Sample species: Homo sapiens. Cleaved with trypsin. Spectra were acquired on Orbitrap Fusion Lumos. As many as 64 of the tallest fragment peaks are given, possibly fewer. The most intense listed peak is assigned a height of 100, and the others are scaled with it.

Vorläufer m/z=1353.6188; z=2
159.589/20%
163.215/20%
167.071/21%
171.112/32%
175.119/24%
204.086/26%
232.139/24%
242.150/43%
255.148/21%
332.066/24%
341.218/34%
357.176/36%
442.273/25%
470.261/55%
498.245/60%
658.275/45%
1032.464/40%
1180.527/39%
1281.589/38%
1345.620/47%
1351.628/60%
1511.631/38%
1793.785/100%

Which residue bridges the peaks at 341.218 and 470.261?
With a residue mass of 129.043, glutamate (E) matches the gap of 129.043.

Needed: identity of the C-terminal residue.
Arginine (R)

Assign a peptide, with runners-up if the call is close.
GIAVEVQDTPNAC[Carbamidomethyl]ATFNFLC[Carbamidomethyl]HEGR
Match confidence: 99%
Competing matches: none

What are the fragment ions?
b2	171.112
y1	175.119
y2	232.139
b3	242.150
b4	341.218
EVQ internal	357.176
b5	470.261
y4	498.245
y5	658.275
y8	1032.464
y11	1351.628
y12	1511.631
y15	1793.785

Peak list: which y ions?
y1, y2, y4, y5, y8, y11, y12 and y15.

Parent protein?
NADH dehydrogenase [ubiquinone] 1 alpha subcomplex assembly factor 3 (NDUFAF3, Q9BU61), residues 138 to 161.